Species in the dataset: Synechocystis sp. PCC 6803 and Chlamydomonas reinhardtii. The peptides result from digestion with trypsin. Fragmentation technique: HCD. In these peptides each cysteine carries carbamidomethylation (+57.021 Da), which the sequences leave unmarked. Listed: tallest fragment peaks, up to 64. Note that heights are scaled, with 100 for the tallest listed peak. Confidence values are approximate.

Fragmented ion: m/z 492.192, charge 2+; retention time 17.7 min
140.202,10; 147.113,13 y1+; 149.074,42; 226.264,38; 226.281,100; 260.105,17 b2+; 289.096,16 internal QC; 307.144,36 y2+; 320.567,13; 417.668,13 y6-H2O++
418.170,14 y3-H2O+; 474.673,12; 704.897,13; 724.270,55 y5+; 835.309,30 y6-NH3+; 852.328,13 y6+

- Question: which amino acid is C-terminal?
  Lysine, symbol K.

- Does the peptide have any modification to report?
  No.

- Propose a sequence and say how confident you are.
  MQCQECK (very high, 99%)

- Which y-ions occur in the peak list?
  y1, y2, y5 and y6.

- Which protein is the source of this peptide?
  Large ribosomal subunit protein eL42 (RPL44, P49213, Chlamydomonas reinhardtii), residues 70 to 76.

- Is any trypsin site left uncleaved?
  None were missed.